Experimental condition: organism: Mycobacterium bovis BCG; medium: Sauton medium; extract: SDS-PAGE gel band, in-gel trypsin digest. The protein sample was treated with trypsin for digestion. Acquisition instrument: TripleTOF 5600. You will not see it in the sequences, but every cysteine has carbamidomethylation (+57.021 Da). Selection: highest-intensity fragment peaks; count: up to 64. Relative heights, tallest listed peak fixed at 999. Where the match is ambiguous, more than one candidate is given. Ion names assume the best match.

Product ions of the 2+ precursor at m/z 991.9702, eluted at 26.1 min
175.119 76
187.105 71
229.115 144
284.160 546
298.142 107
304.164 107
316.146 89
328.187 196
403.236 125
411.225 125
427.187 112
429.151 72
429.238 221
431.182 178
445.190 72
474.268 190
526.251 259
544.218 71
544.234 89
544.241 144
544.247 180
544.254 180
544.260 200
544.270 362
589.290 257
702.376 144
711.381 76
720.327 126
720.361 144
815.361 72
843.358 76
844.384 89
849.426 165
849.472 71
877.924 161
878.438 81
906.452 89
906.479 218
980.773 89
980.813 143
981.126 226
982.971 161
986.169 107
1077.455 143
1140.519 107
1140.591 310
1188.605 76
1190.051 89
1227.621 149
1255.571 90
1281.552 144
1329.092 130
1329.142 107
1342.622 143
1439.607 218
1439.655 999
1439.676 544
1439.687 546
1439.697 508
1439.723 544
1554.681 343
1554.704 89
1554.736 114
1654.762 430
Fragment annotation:
| m/z | ion |
|---|---|
| 175.119 | y1 |
| 304.164 | y2 |
| 403.236 | y3 |
| 474.268 | y4 |
| 589.290 | y5 |
| 702.376 | y6 |
| 849.426 | y7 |
| 906.479 | y8 |
| 1140.591 | y10 |
| 1227.621 | y11 |
| 1342.622 | y12 |
| 1439.676 | y13 |
| 720.327 | y13^2 |
| 1554.704 | y14 |
| 877.924 | y16^2 |
| 229.115 | b2 |
| 328.187 | b3 |
| 429.238 | b4 |
| 544.260 | b5 |
| 843.358 | b8 |
| 1077.455 | b10 |
| 1281.552 | b12 |
| 411.225 | b4-H2O |
| 526.251 | b5-H2O |
| 982.971 | parent-H2O^2 |
| 298.142 | int DVT-H2O |
| 316.146 | int DVT |
| 431.182 | int DVTD |
| 878.438 | y16^2+i |
Potential peptides: {"LDVTDPDSFSGFLDAVER": "confident, 99%"}
Modifications: none
Calculated monoisotopic mass: 1981.9269 Da
Error: -0.5 ppm
Explained intensity: 40%
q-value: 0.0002